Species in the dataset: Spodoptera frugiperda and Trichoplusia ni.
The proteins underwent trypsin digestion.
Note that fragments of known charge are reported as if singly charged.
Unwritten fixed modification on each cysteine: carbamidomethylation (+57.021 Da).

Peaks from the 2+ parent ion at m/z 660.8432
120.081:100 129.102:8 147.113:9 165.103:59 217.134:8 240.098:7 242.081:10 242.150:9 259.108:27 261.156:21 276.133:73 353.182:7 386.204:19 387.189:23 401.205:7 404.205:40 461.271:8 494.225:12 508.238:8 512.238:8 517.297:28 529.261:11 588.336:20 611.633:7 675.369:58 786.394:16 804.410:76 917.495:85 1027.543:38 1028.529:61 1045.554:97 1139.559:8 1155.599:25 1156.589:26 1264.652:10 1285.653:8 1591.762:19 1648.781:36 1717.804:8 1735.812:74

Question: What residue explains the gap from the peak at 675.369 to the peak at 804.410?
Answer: The difference is 129.041, which corresponds to glutamate (E), residue mass 129.043.

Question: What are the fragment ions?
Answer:
147.113 → y1
517.297 → y4
588.336 → y5
675.369 → y6
804.410 → y7
917.495 → y8
1045.554 → y9
276.133 → b2
129.102 → y1-H2O
386.204 → y3-H2O
387.189 → y3-NH3
786.394 → y7-H2O
1027.543 → y9-H2O
1028.529 → y9-NH3
1155.599 → y10-H2O
1156.589 → y10-NH3
259.108 → b2-NH3
242.150 → int QL
401.205 → int LESA
120.081 → imm(F)

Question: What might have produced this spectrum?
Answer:
  FQQLESAIQEK, almost certain, 99%